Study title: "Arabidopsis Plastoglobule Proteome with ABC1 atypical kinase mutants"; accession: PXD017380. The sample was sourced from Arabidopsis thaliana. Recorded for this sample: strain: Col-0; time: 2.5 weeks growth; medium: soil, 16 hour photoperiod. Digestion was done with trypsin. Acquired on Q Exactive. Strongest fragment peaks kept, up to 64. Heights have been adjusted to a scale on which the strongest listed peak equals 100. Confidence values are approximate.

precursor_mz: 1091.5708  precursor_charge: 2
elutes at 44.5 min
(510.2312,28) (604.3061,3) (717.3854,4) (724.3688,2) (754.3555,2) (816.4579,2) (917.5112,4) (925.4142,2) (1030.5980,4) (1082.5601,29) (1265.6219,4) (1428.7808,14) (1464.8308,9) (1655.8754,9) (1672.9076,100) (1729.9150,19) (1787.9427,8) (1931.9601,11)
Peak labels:
b4 510.23
y6 604.31
y7 717.39
b13-H2O²⁺ 724.37
b6 754.36
y8 816.46
y9 917.51
b8 925.41
y10 1030.60
parent-H2O²⁺ 1082.56
b11 1265.62
y14 1428.78
y16-NH3 1655.88
y16 1672.91
y17 1787.94
Possible sequences:
1. [Carbamidomethyl]-HLSDPFGNNLLTVIAGTAER [0.20]
2. H[Carbamidomethyl]LSDPFGNNLLTVIAGTAER [0.15]
3. anything else [0.65]
These differ only in where the modification sits.